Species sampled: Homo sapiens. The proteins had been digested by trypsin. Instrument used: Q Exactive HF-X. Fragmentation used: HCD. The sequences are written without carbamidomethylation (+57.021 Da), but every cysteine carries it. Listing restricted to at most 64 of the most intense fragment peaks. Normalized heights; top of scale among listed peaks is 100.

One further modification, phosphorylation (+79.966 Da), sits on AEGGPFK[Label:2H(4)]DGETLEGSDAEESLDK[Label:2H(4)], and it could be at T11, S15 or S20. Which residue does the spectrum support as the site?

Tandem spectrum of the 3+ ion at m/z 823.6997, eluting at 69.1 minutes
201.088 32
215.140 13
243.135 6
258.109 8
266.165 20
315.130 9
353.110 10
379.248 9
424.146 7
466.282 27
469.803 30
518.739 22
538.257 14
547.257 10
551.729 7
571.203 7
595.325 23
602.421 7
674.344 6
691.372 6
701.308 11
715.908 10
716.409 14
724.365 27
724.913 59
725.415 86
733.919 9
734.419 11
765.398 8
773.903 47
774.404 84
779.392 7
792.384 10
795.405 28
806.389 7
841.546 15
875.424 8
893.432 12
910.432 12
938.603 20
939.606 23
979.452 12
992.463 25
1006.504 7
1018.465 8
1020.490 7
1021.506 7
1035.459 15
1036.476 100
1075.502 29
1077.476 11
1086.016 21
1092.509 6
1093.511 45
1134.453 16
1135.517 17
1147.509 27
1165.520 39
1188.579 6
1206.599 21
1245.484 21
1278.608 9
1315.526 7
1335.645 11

Fits S15, not T11: b11 at 1093.511, y10 at 1134.453 and b12 at 1206.599. With the modification on S15 there is a fit to y4 at 466.282, y6 at 724.365 and y7 at 795.405; with it on S20 there is not. The modification is on S15: AEGGPFK[Label:2H(4)]DGETLEGS[Phospho]DAEESLDK[Label:2H(4)].

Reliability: 99%
Matched peaks: 201.088 = b2; 215.140 = internal-TL; 243.135 = internal-LE; 258.109 = b3; 266.165 = y2; 315.130 = b4; 379.248 = y3; 466.282 = y4; 518.739 = y10-H3PO4^2+; 538.257 = b11-H2O^2+; 547.257 = b11^2+; 595.325 = y5; 674.344 = b7-NH3; 691.372 = b7; 724.365 = y6; 795.405 = y7; 910.432 = y8; 979.452 = y9-H3PO4; 992.463 = b10; 1036.476 = y10-H3PO4; 1075.502 = b11-H2O; 1086.016 = y21-H3PO4^2+; 1093.511 = b11; 1134.453 = y10; 1165.520 = y11-H3PO4; 1188.579 = b12-H2O; 1206.599 = b12; 1245.484 = y11-H2O; 1278.608 = y12-H3PO4; 1335.645 = b13